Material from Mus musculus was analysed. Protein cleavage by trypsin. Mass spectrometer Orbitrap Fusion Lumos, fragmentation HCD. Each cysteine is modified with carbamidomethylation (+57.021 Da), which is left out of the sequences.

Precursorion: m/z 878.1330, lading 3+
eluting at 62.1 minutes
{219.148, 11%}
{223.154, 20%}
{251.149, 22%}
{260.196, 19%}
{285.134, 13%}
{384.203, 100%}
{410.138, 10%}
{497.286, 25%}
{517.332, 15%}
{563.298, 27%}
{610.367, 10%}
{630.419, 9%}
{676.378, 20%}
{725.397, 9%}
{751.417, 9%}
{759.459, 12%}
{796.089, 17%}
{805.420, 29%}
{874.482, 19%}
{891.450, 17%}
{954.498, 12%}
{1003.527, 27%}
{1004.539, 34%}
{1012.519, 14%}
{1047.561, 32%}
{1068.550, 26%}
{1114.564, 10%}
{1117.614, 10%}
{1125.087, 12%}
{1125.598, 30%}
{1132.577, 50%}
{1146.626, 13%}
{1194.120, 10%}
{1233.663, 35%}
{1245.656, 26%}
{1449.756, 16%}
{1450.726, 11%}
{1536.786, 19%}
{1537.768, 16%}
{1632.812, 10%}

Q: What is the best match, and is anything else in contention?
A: VFHILDKDKSGFIEEDELGSILK
Confidence: firm

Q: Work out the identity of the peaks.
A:
219.15 → a2
223.15 → int HI-CO
251.15 → int HI
260.20 → y2
285.13 → int FH
384.20 → b3
497.29 → b4
517.33 → y5
610.37 → b5
630.42 → y6
725.40 → b6
759.46 → y7
796.09 → y21+++
874.48 → y8
954.50 → y17++
1003.53 → y9
1004.54 → y9 13C
1068.55 → y19++
1114.56 → y10-H2O
1125.09 → y20++
1125.60 → y20++ 13C
1132.58 → y10
1245.66 → y11
1449.76 → y13
1536.79 → y14